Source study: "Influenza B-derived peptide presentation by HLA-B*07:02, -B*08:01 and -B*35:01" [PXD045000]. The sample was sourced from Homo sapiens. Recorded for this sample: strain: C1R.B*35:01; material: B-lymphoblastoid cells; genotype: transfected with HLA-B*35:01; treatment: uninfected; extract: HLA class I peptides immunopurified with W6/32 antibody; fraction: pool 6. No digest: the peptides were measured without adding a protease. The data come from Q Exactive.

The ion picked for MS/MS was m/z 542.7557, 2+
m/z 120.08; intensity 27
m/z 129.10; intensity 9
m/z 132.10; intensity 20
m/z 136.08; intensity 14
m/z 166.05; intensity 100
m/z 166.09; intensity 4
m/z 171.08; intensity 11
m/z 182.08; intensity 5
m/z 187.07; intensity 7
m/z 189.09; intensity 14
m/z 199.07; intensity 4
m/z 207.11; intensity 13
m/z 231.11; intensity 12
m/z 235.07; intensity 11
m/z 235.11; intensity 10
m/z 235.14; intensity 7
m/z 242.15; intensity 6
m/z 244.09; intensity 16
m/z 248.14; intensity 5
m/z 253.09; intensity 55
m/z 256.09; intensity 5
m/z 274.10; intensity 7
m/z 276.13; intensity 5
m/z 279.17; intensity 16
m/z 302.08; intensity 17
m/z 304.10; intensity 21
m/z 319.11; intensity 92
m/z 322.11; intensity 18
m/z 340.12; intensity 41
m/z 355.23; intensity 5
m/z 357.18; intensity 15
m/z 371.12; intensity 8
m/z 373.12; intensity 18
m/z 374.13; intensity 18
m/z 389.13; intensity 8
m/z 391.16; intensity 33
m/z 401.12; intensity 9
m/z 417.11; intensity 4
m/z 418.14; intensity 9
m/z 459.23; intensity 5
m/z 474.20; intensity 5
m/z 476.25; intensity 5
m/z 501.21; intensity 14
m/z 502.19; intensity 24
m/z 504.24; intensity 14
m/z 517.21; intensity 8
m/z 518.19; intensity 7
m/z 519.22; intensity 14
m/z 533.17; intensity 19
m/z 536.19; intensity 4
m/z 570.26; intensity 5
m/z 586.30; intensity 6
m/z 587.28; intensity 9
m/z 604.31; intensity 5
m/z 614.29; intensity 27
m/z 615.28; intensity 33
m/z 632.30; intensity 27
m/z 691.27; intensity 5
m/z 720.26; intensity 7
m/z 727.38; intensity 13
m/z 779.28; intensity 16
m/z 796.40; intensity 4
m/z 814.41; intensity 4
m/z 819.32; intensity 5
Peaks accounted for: 166.05 y1 +M[+15.9949], 253.09 y2 +S, 340.12 y3 +S, 276.13 b2 +QF, 391.16 b3 +D, 519.22 b4 +Q, 632.30 b5 +L, 189.09 y2-64, 235.07 y2-18, 322.11 y3-18, 374.13 b3-17, 501.21 b4-18, 502.19 b4-17, 614.29 b5-18, 615.28 b5-17, 727.38 b6-18, 814.41 b7-18, 248.14 a2, 604.31 a5, 242.15 int(QL), 244.09 int(DQ), 355.23 int(QLI), 357.18 int(DQL), 504.24 int(FDQL)
Top hit: QFDQLISSM[+15.9949] - 0.99
Molecular formula: C46H73N11O17S; Error: +5.7 ppm; Intensity explained: 53%; Bond coverage: 7 of 8; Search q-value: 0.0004; Residues the ladder does not order: Q1-F2